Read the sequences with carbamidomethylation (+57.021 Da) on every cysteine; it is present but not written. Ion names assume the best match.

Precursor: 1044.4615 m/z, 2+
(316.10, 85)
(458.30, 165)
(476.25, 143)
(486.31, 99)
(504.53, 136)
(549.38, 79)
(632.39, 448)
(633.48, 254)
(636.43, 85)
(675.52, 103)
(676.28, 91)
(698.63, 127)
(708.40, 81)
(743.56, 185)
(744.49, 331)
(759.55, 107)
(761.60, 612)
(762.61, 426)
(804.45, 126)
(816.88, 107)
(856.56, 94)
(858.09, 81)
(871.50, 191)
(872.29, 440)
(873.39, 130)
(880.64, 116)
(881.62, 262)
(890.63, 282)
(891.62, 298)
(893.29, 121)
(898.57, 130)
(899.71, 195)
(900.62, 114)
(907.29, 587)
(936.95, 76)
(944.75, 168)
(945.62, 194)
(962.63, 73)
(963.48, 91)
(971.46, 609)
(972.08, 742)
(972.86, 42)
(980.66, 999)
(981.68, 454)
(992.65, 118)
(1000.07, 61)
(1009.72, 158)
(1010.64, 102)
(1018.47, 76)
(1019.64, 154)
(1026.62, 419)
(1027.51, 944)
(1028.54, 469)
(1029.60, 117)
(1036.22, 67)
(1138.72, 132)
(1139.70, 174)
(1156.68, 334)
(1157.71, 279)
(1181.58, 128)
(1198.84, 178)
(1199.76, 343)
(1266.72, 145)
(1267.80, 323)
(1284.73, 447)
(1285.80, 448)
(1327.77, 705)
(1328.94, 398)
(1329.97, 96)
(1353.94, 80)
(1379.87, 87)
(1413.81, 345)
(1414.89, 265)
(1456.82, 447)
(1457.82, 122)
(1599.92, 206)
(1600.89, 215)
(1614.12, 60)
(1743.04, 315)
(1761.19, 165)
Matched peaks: 1027.51 y8+ | 1327.77 b10+ | 761.60 y6+ | 907.29 b14++ | 1028.54 y8+ 13C | 632.39 y5+ | 1285.80 y10+ 13C | 1284.73 y10+ | 1456.82 b11+ | 1328.94 b10+ 13C | 1413.81 y11+ | 1156.68 y9+ | 890.63 y7+ | 1157.71 y9+ 13C | 1414.89 y11+ 13C | 1600.89 y12+ 13C | 1599.92 y12+ | 871.50 b13++ or y13-H2O++ | 743.56 y6-H2O+ | 1198.84 b9+ | 1139.70 y9-NH3+ | 458.30 y4-H2O+ | 1266.72 y10-H2O+ | 476.25 y4+ | 1138.72 y9-H2O+ | 1181.58 b9-NH3+ | 804.45 b6+ | 1457.82 b11+ 13C | 880.64 y13++ | 675.52 b5+ | 962.63 b15-H2O++ | 1000.07 y15-H2O++
Best match: AKECWEQEHEEREAEK, confident, 98%
Elemental formula: C86H130N26O33S; Calculated mass: 2086.9014 Da; Error: +3.4 ppm; Backbone bonds with an ion: 11 of 15; From protein: Troponin I, slow skeletal muscle (Tnni1, Q9WUZ5); Order not shown by the fragments: A1-E3, E13-A14, E15-K16

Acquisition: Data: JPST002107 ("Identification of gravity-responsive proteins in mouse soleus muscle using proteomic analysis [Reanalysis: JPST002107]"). The sample material stems from Mus musculus. Cleaved with trypsin. Acquisition details: instrument LTQ Orbitrap Elite, fragmentation CID. Expect fragment mass errors of up to 0.5 m/z.